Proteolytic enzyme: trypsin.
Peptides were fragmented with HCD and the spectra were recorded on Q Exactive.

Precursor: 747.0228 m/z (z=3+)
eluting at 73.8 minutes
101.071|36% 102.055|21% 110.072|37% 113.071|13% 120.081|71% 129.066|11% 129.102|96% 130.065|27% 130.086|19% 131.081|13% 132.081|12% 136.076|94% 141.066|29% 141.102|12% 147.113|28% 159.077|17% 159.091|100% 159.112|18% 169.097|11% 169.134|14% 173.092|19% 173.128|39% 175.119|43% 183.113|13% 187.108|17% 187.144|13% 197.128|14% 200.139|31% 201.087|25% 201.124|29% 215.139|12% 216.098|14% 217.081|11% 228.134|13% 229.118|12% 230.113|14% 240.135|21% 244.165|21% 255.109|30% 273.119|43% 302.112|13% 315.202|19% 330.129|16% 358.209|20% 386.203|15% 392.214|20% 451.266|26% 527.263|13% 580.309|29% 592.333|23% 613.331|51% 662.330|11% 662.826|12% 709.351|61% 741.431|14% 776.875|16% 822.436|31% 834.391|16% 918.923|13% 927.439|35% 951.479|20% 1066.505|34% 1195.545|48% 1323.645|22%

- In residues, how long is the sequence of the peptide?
  A total of 18 residues.

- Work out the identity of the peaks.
  175.119 y1+, 451.266 y3+, 580.309 y4+, 709.351 y5+, 822.436 y6+, 951.479 y7+, 1066.505 y8+, 1195.545 y9+, 1323.645 y10+, 662.330 y10++, 776.875 y12++, 834.391 y13++, 927.439 y14++, 159.077 b2+, 273.119 b3+, 386.203 b4+, 918.923 y14-NH3++, 141.066 b2-H2O+, 255.109 b3-H2O+, 131.081 a2+, 358.209 a4+, 200.139 internal NL-CO, 216.098 internal TN, 217.081 internal DT, 228.134 internal NL, 230.113 internal TQ, 302.112 internal WD, 101.071 Imm-Q, 102.055 Imm-E, 136.076 Imm-Y, 159.091 Imm-W, 662.826 y10++ M+1

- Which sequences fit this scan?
  GTNLWDTQKEDEIEEYLR, 99%

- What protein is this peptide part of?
  Transcription elongation factor SPT5 (Spt5, Q9V460), residues 161 to 178.

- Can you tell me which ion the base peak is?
  The identity of the m/z 159.091 peak is Imm-W: the immonium ion of tryptophan.